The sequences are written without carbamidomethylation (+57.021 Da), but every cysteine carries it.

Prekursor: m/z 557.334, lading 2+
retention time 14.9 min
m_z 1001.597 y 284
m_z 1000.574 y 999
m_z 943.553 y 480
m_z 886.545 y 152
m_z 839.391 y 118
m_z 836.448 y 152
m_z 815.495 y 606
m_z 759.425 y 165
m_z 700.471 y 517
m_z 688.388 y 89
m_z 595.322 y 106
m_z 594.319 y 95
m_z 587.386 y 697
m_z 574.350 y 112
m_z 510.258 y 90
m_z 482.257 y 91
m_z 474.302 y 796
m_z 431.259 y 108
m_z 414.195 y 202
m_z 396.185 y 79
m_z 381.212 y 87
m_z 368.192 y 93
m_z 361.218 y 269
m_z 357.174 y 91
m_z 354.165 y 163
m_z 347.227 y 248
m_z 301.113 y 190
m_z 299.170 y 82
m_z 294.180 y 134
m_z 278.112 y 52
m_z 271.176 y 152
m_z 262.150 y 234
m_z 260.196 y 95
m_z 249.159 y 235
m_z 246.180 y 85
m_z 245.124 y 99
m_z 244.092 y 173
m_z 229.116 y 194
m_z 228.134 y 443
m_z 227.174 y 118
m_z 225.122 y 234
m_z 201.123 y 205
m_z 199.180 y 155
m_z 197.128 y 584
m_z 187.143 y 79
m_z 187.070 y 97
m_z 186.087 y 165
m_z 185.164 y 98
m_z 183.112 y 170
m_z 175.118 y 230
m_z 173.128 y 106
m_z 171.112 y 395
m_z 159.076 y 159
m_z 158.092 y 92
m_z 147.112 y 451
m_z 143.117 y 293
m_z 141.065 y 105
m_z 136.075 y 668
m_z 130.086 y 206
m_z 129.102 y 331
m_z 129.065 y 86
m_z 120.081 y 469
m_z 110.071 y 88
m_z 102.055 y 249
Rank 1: LGGADLILVSR [99%]
Modifications: none | Chemical formula: C49H88N14O15 | Calculated monoisotopic mass: 1112.6554 Da | Share of listed intensity explained: 56% | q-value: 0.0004 | Protein match: Ras-interacting protein RIP3 (ripA, Q9Y0C9) | Residues: 707-717 | Species: Dictyostelium discoideum | Stretches of unproven order: none
Peak identities:
* 175.12 = y1
* 262.15 = y2
* 361.22 = y3
* 474.30 = y4
* 587.39 = y5
* 700.47 = y6
* 815.50 = y7
* 943.55 = y9
* 1000.57 = y10
* 171.11 = b2
* 228.13 = b3
* 299.17 = b4
* 414.20 = b5
* 158.09 = y1-NH3
* 245.12 = y2-NH3
* 396.19 = b5-H2O
* 143.12 = a2
* 271.18 = a4
* 129.07 = int. GA
* 159.08 = int. AD-CO
* 186.09 = int. GGA
* 187.07 = int. AD
* 199.18 = int. LI-CO
* 201.12 = int. DL-CO
* 227.17 = int. LI
* 229.12 = int. DL
* 244.09 = int. GAD
* 301.11 = int. GGAD
* 357.17 = int. GADL

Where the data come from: Species in the dataset: Dictyostelium discoideum and Salmonella enterica subsp. enterica serovar Typhimurium str. 14028S. Sample conditions: fraction: gel slice 3. Protein digestion was performed with trypsin. The measurements used Q Exactive as the mass spectrometer and HCD for fragmentation.